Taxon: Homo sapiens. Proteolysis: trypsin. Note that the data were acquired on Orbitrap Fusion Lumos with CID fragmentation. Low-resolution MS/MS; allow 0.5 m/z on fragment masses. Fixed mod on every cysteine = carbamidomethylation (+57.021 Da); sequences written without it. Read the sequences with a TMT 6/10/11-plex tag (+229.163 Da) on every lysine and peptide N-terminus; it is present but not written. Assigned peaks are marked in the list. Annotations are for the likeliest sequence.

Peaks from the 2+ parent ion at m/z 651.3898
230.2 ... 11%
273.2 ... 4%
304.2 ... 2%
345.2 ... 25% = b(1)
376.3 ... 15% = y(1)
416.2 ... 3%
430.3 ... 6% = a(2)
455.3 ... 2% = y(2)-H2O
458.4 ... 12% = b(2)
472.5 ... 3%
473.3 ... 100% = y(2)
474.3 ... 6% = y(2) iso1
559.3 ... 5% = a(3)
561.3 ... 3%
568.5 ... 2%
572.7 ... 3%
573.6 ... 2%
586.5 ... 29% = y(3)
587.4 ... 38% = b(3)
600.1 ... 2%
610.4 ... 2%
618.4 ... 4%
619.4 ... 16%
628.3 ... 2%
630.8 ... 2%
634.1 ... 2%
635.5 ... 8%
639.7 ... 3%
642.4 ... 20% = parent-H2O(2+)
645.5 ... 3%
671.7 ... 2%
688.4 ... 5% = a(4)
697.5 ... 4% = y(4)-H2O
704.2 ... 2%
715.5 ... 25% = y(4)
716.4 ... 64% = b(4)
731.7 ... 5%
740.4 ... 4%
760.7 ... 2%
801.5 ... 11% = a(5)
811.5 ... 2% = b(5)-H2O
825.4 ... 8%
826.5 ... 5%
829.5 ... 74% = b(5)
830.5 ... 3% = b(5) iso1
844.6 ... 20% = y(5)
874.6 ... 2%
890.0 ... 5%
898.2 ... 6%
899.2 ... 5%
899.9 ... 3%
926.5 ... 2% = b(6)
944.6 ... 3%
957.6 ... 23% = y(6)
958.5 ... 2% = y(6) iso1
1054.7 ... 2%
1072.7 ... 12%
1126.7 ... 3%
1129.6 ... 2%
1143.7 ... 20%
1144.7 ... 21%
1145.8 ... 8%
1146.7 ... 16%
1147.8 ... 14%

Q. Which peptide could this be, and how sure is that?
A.
1) DLEELPK: 0.99

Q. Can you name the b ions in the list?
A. b1, b2, b3, b4, b5 and b6.

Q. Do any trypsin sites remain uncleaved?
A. No missed sites.

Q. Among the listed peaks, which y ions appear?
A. y1, y2, y3, y4, y5 and y6.